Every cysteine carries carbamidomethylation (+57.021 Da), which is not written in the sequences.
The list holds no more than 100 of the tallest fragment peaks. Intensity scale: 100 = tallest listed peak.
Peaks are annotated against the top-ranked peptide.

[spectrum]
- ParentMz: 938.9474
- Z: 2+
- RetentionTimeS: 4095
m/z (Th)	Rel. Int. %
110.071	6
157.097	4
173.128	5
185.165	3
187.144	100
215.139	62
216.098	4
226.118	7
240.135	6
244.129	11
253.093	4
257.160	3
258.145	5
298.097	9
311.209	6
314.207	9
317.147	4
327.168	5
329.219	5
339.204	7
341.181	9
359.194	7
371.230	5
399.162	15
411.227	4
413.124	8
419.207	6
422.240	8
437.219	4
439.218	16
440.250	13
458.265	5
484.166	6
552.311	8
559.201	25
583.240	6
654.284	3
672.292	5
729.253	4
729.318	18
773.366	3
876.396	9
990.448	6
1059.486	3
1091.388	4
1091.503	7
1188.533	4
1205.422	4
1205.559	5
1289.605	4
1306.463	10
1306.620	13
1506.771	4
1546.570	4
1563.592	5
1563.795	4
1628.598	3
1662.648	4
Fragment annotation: y(4)+ at 399.162, y(5)+ +C at 559.201, b(2)+ +TI at 215.139, b(3)+ +V at 314.207, b(4)+ +G at 371.230, b(5)+ +S at 458.265, b(5)-H2O+ at 440.250, a(2)+ at 187.144, internal VG at 157.097, internal TN at 216.098, internal VGS-H2O at 226.118, internal GSI-H2O at 240.135, internal VGS at 244.129, internal HD at 253.093, internal GSI at 258.145, internal CH at 298.097, internal TNT at 317.147, internal GSIT at 359.194, internal CHD at 413.124, Imm-H at 110.071
Sequences that fit:
- TIVGSITNTNFGICHDAG (confidence 90%)
Mods: only the fixed ones; Chemical formula: C79H125N23O28S; Calculated mass: 1875.8785 Da; Share of listed intensity explained: 58%; Bonds covered: 6 of 17; From protein: Colipase (CLPS, P04118); Protein's organism: Homo sapiens

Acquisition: The sample material stems from Homo sapiens. Recorded for this sample: clinical group: histologically normal; time: adult; material: pancreas; extract: SDS-PAGE gel protein fractionation; method: gel fractionation, LTQ Orbitrap Elite; fraction: 23. The fragments were produced by HCD.